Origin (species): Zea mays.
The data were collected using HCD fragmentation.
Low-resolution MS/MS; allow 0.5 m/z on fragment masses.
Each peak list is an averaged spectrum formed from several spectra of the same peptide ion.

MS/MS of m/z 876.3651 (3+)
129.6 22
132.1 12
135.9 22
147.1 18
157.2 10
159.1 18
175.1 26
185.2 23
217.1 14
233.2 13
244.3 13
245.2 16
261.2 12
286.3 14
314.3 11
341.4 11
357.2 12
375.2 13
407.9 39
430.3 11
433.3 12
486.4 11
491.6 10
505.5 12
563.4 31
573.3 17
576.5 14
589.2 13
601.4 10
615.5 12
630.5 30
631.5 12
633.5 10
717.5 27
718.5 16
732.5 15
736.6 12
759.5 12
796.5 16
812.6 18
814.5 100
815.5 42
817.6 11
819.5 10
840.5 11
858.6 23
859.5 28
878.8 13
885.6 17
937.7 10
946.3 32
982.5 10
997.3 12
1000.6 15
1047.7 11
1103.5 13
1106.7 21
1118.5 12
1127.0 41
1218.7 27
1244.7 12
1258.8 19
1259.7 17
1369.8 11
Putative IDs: {"MYQGEGAGMGAAAGMDEDAPSGGSGAGPK": "very likely, 90%"}
Calculated mass: 2626.0734 Da
Share of listed intensity explained: 37%
Order taken from the database: M1-A7, G8-M15, D16-E17, G23-G27
Peak labels: 814.5 y10, 815.5 y10+i, 407.9 y10²⁺, 946.3 y22²⁺, 630.5 y8, 717.5 y9, 147.1 y1, 573.3 y7, 885.6 y11, 796.5 y10-H2O, 718.5 y9+i, 1000.6 y12, 244.3 y2, 631.5 y8+i, 1244.7 y14, 1047.7 b23-H2O²⁺, 982.5 b10 or y12-H2O